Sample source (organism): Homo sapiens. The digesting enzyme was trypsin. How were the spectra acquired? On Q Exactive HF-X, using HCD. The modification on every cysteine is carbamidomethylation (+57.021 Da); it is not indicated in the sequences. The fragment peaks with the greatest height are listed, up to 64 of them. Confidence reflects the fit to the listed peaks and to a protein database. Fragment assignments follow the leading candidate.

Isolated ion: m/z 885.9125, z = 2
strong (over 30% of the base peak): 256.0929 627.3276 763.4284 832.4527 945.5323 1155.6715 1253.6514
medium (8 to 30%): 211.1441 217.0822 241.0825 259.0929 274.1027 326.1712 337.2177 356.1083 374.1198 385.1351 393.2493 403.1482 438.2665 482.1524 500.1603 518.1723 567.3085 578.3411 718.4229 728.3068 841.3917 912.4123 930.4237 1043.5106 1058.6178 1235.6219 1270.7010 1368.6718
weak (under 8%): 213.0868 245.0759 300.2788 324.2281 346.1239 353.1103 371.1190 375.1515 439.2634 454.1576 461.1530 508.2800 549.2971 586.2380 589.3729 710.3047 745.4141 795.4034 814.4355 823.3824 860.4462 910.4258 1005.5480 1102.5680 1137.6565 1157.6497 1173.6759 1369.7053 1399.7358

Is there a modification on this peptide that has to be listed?
Yes. Present: phosphorylation on S9 and a SILAC label on K15.

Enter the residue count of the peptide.
Residue count: 15.

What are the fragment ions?
211.1441	int(PL)
213.0868	int(DP)
217.0822	int(SE)
241.0825	int(EE-H2O)
245.0759	int(ED)
256.0929	b3-H2O
259.0929	int(EE)
274.1027	b3
324.2281	int(PLL)
326.1712	int(DPL)
337.2177	y2
346.1239	int(SEE)
356.1083	int(EED-H2O)
374.1198	int(EED)
375.1515	a4
385.1351	b4-H2O
403.1482	b4
438.2665	y3
461.1530	int(SEED)
500.1603	b5-H2O
518.1723	b5
549.2971	y4-H2O
567.3085	y4
578.3411	y10-H3PO4^2
627.3276	y10^2
710.3047	b7-H2O
728.3068	b7
745.4141	y6-H2O
763.4284	y6
823.3824	b8-H2O
832.4527	y7-H3PO4
841.3917	b8
910.4258	b9-H3PO4
912.4123	y7-H2O
930.4237	y7
945.5323	y8-H3PO4
1043.5106	y8
1058.6178	y9-H3PO4
1155.6715	y10-H3PO4
1235.6219	y10-H2O
1253.6514	y10
1270.7010	y11-H3PO4
1368.6718	y11
1399.7358	y12-H3PO4

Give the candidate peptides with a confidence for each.
1) GSEEDPLLS(+79.97)PVETWK(+4.03) (confidence 99%)

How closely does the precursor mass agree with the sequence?
Calculated m/z 885.9104 implies an error of +2.4 ppm.

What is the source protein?
Rho GTPase-activating protein 5 (ARHGAP5, Q13017), residues 1194 to 1208.

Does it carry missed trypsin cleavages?
No missed cleavages.